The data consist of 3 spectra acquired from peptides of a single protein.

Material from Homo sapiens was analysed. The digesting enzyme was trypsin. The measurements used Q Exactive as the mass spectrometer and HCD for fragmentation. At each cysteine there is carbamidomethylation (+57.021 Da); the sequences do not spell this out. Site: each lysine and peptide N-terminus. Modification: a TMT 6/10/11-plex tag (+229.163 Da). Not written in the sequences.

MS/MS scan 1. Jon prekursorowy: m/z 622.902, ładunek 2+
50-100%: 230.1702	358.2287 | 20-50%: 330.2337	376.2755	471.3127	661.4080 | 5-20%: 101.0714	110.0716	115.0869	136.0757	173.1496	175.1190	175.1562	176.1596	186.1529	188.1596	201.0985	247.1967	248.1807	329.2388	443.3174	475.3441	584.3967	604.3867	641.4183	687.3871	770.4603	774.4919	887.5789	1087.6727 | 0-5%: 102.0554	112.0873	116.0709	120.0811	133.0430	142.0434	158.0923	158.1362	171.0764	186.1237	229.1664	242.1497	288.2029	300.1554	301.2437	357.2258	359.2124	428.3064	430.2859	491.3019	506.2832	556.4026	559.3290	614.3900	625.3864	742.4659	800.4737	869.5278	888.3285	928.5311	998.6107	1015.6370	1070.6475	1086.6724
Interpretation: QLLGEVK (firm, 99%)
Fragment matches: y1 at 376.2755 | y2 at 475.3441 | y3 at 604.3867 | y4 at 661.4080 | y5 at 774.4919 | y6 at 887.5789 | b1 at 358.2287 | b2 at 471.3127 | b3 at 584.3967 | b4 at 641.4183 | b5 at 770.4603 | b6 at 869.5278 | a1 at 330.2337 | a2 at 443.3174 | a3 at 556.4026 | a5 at 742.4659 | p-NH3(2+) at 614.3900 | internal LGE at 300.1554 | immonium Q at 101.0714 | immonium E at 102.0554 | intact tag at 230.1702

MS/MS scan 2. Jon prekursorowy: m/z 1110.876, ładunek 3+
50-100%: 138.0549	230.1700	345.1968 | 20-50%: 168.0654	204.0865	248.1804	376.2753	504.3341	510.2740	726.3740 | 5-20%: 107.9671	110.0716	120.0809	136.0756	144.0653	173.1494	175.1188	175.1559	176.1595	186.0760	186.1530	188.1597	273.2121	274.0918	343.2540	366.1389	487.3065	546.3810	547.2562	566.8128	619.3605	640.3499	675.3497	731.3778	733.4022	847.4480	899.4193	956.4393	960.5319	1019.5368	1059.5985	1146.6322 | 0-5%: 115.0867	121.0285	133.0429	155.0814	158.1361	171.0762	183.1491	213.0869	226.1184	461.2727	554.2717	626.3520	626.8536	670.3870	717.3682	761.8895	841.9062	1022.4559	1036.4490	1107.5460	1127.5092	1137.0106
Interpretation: N(+0.98)SDKDIFGDACDNCLSVLNNDQK (firm, 99%)
Fragment matches: y1 at 376.2753 | y2 at 504.3341 | y3 at 619.3605 | y4 at 733.4022 | y5 at 847.4480 | y6 at 960.5319 | y7 at 1059.5985 | y8 at 1146.6322 | b1 at 345.1968 | b3 at 547.2562 | b5 at 1019.5368 | b5(2+) at 510.2740 | b6(2+) at 566.8128 | b7(2+) at 640.3499 | b9(2+) at 726.3740 | b10(2+) at 761.8895 | b11(2+) at 841.9062 | b12(2+) at 899.4193 | b13(2+) at 956.4393 | b14(2+) at 1036.4490 | y2-NH3 at 487.3065 | b9-H2O(2+) at 717.3682 | b16-H2O(2+) at 1127.5092 | internal SDKD at 675.3497 | immonium F at 120.0809 | immonium C(cam) at 133.0429 | intact tag at 230.1700

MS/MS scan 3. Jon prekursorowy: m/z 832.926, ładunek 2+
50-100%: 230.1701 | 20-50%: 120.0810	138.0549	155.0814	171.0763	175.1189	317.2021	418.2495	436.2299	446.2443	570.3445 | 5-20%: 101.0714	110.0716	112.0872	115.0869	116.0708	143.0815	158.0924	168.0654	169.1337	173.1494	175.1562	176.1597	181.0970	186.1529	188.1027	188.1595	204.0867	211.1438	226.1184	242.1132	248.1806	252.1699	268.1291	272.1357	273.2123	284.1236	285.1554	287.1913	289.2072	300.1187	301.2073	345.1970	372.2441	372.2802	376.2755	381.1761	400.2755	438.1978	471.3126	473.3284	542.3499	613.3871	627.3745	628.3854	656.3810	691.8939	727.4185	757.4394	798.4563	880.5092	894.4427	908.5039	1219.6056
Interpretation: SEPLAATGTGDFNR (firm, 99%)
Fragment matches: y1 at 175.1189 | y3 at 436.2299 | y12 at 1219.6056 | b1 at 317.2021 | b2 at 446.2443 | b4 at 656.3810 | b5 at 727.4185 | b6 at 798.4563 | y1-NH3 at 158.0924 | y2-NH3 at 272.1357 | a1 at 289.2072 | a2 at 418.2495 | a4 at 628.3854 | immonium R-NH3 at 112.0872 | immonium F at 120.0810 | intact tag at 230.1701

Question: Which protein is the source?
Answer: Thrombospondin-4 (THBS4, P35443).

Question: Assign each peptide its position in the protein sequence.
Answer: SEPLAATGTGDFNR (208-221), QLLGEVK (232-238), NSDKDIFGDACDNCLSVLNNDQK (533-555).

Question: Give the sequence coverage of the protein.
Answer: The sequence coverage is 44 of 961 residues, equal to 5%.